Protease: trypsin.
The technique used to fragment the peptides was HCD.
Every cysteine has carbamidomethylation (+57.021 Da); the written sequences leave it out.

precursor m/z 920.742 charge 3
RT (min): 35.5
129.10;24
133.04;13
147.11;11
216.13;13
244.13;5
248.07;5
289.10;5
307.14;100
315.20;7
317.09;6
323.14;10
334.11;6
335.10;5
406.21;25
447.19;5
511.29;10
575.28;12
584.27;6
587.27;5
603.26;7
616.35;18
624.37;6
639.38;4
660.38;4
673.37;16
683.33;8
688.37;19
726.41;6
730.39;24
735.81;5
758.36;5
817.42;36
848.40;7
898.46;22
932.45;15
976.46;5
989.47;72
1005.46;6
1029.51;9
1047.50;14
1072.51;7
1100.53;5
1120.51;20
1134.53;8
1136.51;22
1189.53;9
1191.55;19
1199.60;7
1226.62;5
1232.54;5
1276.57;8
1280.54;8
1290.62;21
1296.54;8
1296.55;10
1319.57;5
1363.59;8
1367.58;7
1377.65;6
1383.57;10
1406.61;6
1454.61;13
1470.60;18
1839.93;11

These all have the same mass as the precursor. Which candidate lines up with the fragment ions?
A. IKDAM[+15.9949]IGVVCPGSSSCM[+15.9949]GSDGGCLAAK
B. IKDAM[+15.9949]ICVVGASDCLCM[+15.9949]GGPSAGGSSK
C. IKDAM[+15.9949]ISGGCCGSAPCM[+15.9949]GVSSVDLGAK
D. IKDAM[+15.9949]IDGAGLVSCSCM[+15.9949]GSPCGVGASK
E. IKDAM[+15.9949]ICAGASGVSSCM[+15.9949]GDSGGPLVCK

Candidate E: IKDAM[+15.9949]ICAGASGVSSCM[+15.9949]GDSGGPLVCK.

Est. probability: 0.99
Assigned peaks: 129.10: y1-H2O, 133.04: imm C(cam), 147.11: y1, 216.13: internal-KD-CO, 244.13: internal-KD, 248.07: internal-SC, 289.10: internal-CAG, 307.14: y2, 317.09: internal-SSC-H2O, 334.11: internal-DAM[+15.9949], 335.10: internal-SSC, 406.21: y3, 447.19: internal-DAM[+15.9949]I, 511.29: b5-CH4SO, 575.28: b5, 587.27: b12-H2O^2+, 616.35: y5, 624.37: b6-CH4SO, 660.38: a6, 673.37: y6, 688.37: b6, 730.39: y7, 735.81: y14^2+, 817.42: y8, 848.40: b7, 932.45: y9, 976.46: b9, 989.47: y10, 1047.50: b10, 1072.51: y11-CH4SO, 1134.53: b11, 1136.51: y11, 1191.55: b12, 1226.62: b13-CH4SO, 1232.54: y12-CH4SO, 1290.62: b13, 1296.54: y12, 1319.57: y13-CH4SO, 1377.65: b14, 1383.57: y13, 1470.60: y14